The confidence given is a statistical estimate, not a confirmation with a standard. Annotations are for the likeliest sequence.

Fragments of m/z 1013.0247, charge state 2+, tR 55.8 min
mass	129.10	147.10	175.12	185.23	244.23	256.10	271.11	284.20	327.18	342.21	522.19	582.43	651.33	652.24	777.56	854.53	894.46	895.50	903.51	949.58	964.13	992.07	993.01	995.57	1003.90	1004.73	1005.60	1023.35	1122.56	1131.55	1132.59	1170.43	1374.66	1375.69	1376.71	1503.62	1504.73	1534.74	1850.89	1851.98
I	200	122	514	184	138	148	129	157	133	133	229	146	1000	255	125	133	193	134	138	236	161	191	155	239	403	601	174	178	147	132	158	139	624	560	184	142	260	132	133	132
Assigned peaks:
y1+ 175.12
y4+ 522.19
y5+ 651.33
y7+ 894.46
y8+ 1023.35
y9+ 1122.56
b2+ 185.23
b3+ 256.10
b4+ 327.18
b9+ 903.51
b11+ 1131.55
b13+ 1374.66
b14+ 1503.62
b17+ 1850.89
y2-NH3+ 271.11
y3-NH3+ 342.21
y13-NH3+ 1534.74
prec-H2O++ 1003.90
y5+ iso1 652.24
y7+ iso1 895.50
b13+ iso1 1375.69
b17+ iso1 1851.98
Suggested sequence: LAAAFSVSRVEQDEYALR
Confidence: 99%
Elemental formula: C89H141N25O29
Cleavages seen: 9 of 17
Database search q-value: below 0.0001
Order not fixed by the main ion series: L1-A2, F5-R9, Q12-D13, Y15-L17

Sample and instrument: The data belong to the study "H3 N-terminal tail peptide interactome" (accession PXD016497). organism=Xenopus laevis. Sample conditions: material: egg extract; extract: biotinylated H3.3 N-terminal tail peptide pull-down, streptavidin beads. The sample was digested using trypsin. Spectra were recorded on Orbitrap Fusion using HCD fragmentation. Low-resolution MS/MS; allow 0.5 m/z on fragment masses.